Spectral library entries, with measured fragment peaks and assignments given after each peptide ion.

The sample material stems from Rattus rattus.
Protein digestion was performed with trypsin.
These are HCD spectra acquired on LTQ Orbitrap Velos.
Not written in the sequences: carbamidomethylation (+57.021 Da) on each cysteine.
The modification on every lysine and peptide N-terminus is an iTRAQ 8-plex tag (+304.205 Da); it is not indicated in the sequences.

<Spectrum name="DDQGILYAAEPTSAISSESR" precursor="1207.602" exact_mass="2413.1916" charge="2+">
<productMz>136.076 141.094 143.101 145.108 147.109 158.093 175.119 199.108 201.184 203.184 205.190 219.194 245.125 262.151 268.129 322.237 339.167 357.177 379.161 420.237 429.089 437.262 445.120 445.267 450.198 502.160 517.253 535.264 552.290 565.259 635.329 663.322 678.342 692.349 702.333 720.344 805.434 833.428 946.513 1034.512</productMz>
<intensity>0.09 0.05 0.07 0.07 0.07 0.09 0.19 0.06 0.30 0.13 0.06 0.08 0.09 0.32 0.09 0.11 0.11 0.14 0.05 0.85 0.19 0.05 1.00 0.23 0.05 0.06 0.09 0.90 0.07 0.10 0.06 0.27 0.04 0.05 0.05 0.63 0.25 0.29 0.11 0.20</intensity>
<assignment>"immonium Y" "" "" "" "" "y(1)-NH3" "y(1)" "internal-PT" "" "" "" "" "y(2)-NH3" "y(2)" "" "" "" "internal-PTSA" "" "b(1)" "" "" "" "" "" "" "b(2)-H2O" "b(2)" "" "y(5)" "a(3)" "b(3)" "y(6)" "a(4)" "b(4)-H2O" "b(4)" "a(5)" "b(5)" "b(6)" "y(10)"</assignment>
</Spectrum>
Match probability: 0.99

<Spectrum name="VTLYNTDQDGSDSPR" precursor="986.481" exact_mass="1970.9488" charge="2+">
<productMz>136.076 139.087 140.082 141.094 143.101 145.108 147.109 149.116 157.097 158.092 161.111 175.119 187.144 201.184 203.184 205.190 212.139 219.194 244.093 255.145 272.172 304.226 305.210 329.193 341.192 342.176 359.204 372.231 376.283 404.278 429.089 444.725 445.120 461.299 487.315 505.325 618.284 618.410 844.349 861.370</productMz>
<intensity>0.16 0.09 0.11 0.17 0.21 0.18 0.15 0.07 0.08 0.12 0.07 0.51 0.07 0.32 0.15 0.08 0.10 0.08 0.07 0.47 0.27 0.22 0.18 0.14 0.07 0.10 1.00 0.10 0.24 0.71 0.15 0.12 0.76 0.14 0.30 0.18 0.66 0.10 0.08 0.13</intensity>
<assignment>"immonium Y" "" "" "" "" "" "" "" "" "y(1)-NH3" "" "y(1)" "" "" "" "" "" "" "internal-DQ" "y(2)-NH3" "y(2)" "" "whole tag" "" "y(3)-H2O" "y(3)-NH3" "y(3)" "" "a(1)" "b(1)" "" "" "" "" "b(2)-H2O" "b(2)" "y(6)" "b(3)" "y(8)-NH3" "y(8)"</assignment>
</Spectrum>
Match probability: 0.99

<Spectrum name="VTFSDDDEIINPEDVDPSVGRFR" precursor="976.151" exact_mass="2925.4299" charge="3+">
<productMz>141.094 143.100 145.108 147.110 175.119 201.184 203.184 305.210 342.130 376.283 400.730 401.224 404.279 409.735 445.120 487.315 505.326 516.782 518.284 556.225 617.353 634.380 652.394 662.362 670.268 687.344 704.384 721.413 758.430 776.442 800.452 801.438 818.463 854.455 921.971 969.482 979.988 1032.560 1084.509 1213.551</productMz>
<intensity>0.02 0.02 0.02 0.02 0.04 0.03 0.02 0.03 0.03 0.03 0.05 0.05 0.16 1.00 0.05 0.02 0.03 0.05 0.03 0.06 0.02 0.02 0.02 0.07 0.02 0.03 0.04 0.02 0.02 0.02 0.02 0.10 0.31 0.03 0.02 0.02 0.02 0.02 0.04 0.05</intensity>
<assignment>"" "" "" "" "y(1)" "" "" "whole tag" "internal-PED" "a(1)" "y(7)-H2O++" "y(7)-NH3++" "b(1)" "y(7)++" "" "b(2)-H2O" "b(2)" "y(9)++" "y(4)-NH3" "internal-PEDVD" "y(5)-NH3" "y(5)" "b(3)" "" "" "y(12)++" "y(6)-NH3" "y(6)" "" "" "y(7)-H2O" "y(7)-NH3" "y(7)" "b(5)" "y(16)++" "b(6)" "" "y(9)" "b(7)" "b(8)"</assignment>
</Spectrum>
Match probability: 0.99

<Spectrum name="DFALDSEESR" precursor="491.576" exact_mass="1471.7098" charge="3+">
<productMz>153.109 171.076 175.119 186.076 190.053 201.124 201.184 203.184 205.122 219.194 221.194 229.118 262.151 305.080 305.209 374.231 376.247 377.249 378.253 390.170 391.196 392.241 420.236 429.089 445.120 451.315 463.310 473.301 520.235 539.310 564.399 567.305 589.257 607.267 610.347 638.342 704.284 722.295 817.369 835.380</productMz>
<intensity>0.05 0.09 0.10 0.05 0.31 0.11 0.08 0.05 0.05 0.08 0.05 0.05 0.18 0.23 0.05 0.17 0.05 0.06 0.11 0.06 0.11 0.25 0.68 0.19 1.00 0.25 0.06 0.07 0.05 0.16 0.22 0.49 0.07 0.23 0.09 0.37 0.18 0.31 0.06 0.11</intensity>
<assignment>"" "" "y(1)" "" "" "internal-LD-CO" "" "" "" "" "" "internal-LD" "y(2)" "" "whole tag" "" "" "" "" "" "y(3)" "a(1)" "b(1)" "" "" "" "" "" "y(4)" "a(2)" "" "b(2)" "y(5)-H2O" "y(5)" "a(3)" "b(3)" "y(6)-H2O" "y(6)" "y(7)-H2O" "y(7)"</assignment>
</Spectrum>
Match probability: 0.99